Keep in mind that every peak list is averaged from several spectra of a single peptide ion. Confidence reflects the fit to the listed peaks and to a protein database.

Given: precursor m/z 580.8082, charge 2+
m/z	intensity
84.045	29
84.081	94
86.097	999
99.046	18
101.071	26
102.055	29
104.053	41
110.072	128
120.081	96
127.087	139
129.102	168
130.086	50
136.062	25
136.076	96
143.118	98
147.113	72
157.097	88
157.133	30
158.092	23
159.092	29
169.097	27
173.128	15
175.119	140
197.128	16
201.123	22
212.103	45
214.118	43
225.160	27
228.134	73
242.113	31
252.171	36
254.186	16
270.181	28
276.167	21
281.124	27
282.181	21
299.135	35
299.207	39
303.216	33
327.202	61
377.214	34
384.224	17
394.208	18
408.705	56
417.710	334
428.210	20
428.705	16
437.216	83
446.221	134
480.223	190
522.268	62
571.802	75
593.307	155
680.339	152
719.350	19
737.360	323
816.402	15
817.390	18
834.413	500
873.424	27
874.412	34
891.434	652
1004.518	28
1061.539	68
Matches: {"VGIGPGSICTTR": "99%"}
Calculated monoisotopic mass: 1159.6019 Da; Residues the ladder does not order: none
Ion assignments: y1 at 175.119 | y2 at 276.167 | y3 at 377.214 | y4 at 480.223 | y5 at 593.307 | y6 at 680.339 | y7 at 737.360 | y8 at 834.413 | y8^2 at 417.710 | y9 at 891.434 | y9^2 at 446.221 | y10 at 1004.518 | y11 at 1061.539 | b2 at 157.097 | b3 at 270.181 | b4 at 327.202 | y1-17 at 158.092 | y7-18 at 719.350 | y8-18 at 816.402 | y8-17 at 817.390 | y8-18^2 at 408.705 | y9-18 at 873.424 | y9-17 at 874.412 | y9-18^2 at 437.216 | y11-18^2 at 522.268 | b3-18 at 252.171 | a2 at 129.102 | a4 at 299.207 | precursor-18^2 at 571.802 | internal SI-28 at 173.128 | internal SI at 201.123 | internal GPG at 212.103 | internal GIG at 228.134 | internal PGS at 242.113 | internal GPGS at 299.135 | L/I immonium at 86.097

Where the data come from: The sample was sourced from Escherichia coli. Fragment ions were generated by HCD.